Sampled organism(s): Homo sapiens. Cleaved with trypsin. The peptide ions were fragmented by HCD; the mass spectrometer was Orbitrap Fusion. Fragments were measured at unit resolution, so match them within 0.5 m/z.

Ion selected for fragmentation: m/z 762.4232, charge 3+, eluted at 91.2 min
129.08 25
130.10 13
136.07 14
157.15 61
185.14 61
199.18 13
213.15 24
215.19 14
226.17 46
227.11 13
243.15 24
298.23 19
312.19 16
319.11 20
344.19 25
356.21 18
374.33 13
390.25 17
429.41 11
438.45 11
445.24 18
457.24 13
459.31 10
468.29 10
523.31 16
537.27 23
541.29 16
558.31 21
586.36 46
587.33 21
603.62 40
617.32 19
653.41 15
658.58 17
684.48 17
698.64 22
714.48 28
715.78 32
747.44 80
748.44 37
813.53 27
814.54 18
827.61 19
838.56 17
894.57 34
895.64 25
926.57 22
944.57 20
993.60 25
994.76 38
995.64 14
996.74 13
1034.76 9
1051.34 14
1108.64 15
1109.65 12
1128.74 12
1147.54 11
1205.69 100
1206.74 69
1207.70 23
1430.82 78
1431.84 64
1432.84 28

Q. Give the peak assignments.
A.
390.25  y3+ +KDK
537.27  y4+ +F
747.44  y6+ +PL
374.33  y6++
894.57  y7+ +F
993.60  y8+ +V
1108.64  y9+ +D
1205.69  y10+ +P
603.62  y10++
1430.82  y12+ +PQ
715.78  y12++
558.31  y14+++ +QL
994.76  y17++ +TTN
1051.34  y18++ +L
185.14  b2+ +AL
298.23  b3+ +L
541.29  b10++
129.08  y1-H2O+
838.56  b8-NH3+
157.15  a2+
586.36  a6+
714.48  a7+
827.61  y14-H2O++ or a8+
748.44  y6+ M+1
895.64  y7+ M+1
1109.65  y9+ M+1
1206.74  y10+ M+1
1431.84  y12+ M+1

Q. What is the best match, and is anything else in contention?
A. ALLTTNQLPQPDVFPLFKDK
Match probability: 0.99
Lower-ranked matches: none in contention

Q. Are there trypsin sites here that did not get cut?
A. Uncut after K18; total 1.